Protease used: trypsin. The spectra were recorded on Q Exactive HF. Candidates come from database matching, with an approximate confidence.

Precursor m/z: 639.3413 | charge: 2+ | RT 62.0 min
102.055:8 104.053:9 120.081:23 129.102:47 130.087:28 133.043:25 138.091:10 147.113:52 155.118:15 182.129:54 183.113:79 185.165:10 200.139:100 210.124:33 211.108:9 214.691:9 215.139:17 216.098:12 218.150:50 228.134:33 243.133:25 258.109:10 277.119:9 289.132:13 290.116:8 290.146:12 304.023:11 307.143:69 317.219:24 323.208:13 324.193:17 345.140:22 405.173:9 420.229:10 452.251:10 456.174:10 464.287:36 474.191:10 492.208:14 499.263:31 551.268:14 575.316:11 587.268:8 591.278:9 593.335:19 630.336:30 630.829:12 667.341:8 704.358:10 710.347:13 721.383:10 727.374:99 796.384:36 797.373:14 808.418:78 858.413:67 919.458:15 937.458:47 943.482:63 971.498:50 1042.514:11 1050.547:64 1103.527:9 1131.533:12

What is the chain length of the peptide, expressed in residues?
11 residues long.

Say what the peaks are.
y1 +K at 147.113, y2 +A at 218.150, y3 +V at 317.219, y4 +F at 464.287, y5 +E at 593.335, y6 +Q at 721.383, y7 +S at 808.418, y8 +E at 937.458, y9 +L at 1050.547, y10(2+) +V at 575.316, b2 +QV at 228.134, y1-H2O at 129.102, y1-NH3 at 130.087, y6-NH3 at 704.358, y8-H2O at 919.458, b2-H2O at 210.124, b2-NH3 at 211.108, b3-H2O at 323.208, b3-NH3 at 324.193, b4-H2O at 452.251, b6-H2O at 667.341, b7-H2O at 796.384, b7-NH3 at 797.373, b9-H2O at 1042.514, a2 at 200.139, parent-H2O(2+) at 630.336, parent-NH3(2+) at 630.829, int LE-CO at 215.139, int SQ at 216.098, int LE at 243.133, int QE at 258.109, int EF at 277.119, int ESQ at 345.140, int SQEF at 492.208, imm(E) at 102.055, imm(F) at 120.081

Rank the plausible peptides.
1. QVLESQEFVAK (99%)
Likely also present: RLNDIDMLC[Carbamidomethyl]K (2+, m/z 639.32): y2 at 307.143, y3 at 420.229, b4 at 499.263, y4 at 551.268, b6 at 727.374, b7 at 858.413, b8 at 971.498, b9 at 1131.533